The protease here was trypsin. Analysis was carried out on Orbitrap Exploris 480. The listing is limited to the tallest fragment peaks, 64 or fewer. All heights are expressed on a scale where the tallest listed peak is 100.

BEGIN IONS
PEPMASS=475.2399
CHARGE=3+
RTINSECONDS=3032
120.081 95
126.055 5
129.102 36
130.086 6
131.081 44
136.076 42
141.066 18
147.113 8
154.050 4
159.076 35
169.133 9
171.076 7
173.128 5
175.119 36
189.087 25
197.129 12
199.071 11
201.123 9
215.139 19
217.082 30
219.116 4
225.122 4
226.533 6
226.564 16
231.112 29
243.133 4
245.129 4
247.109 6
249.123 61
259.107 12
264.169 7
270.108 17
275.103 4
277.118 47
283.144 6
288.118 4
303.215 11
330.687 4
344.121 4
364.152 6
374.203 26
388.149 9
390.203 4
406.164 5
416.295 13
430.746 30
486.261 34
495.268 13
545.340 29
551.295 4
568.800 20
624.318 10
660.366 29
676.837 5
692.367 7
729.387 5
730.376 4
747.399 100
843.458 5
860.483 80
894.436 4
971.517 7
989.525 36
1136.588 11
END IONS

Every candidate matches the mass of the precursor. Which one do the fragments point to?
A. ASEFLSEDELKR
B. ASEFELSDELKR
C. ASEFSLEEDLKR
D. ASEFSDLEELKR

(B)

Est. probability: 0.99
Matched peaks: 747.399: y6, 120.081: imm(F), 860.483: y7, 249.123: int(EF-CO), 277.118: int(EF), 131.081: a2, 175.119: y1, 989.525: y8, 159.076: b2, 486.261: y8-H2O^2, 217.082: int(SE), 430.746: y7^2, 660.366: y5, 545.340: y4, 374.203: y6^2, 189.087: int(SE-CO), 568.800: y9^2, 215.139: int(EL-CO), 141.066: b2-H2O, 270.108: b3-H2O, 416.295: y3, 495.268: y8^2, 259.107: int(EF-H2O), 1136.588: y9, 303.215: y2, 199.071: int(SE-H2O), 624.318: y10-H2O^2, 388.149: int(EFE-H2O), 201.123: int(LS), 971.517: y8-H2O, 264.169: y4-H2O^2, 364.152: int(SEF), 729.387: y6-H2O, 173.128: int(LS-CO), 843.458: y7-NH3, 676.837: y11^2, 406.164: int(EFE), 730.376: y6-NH3, 330.687: y5^2, 288.118: b3, 390.203: int(FEL), 225.122: int(EL-H2O), 243.133: int(EL)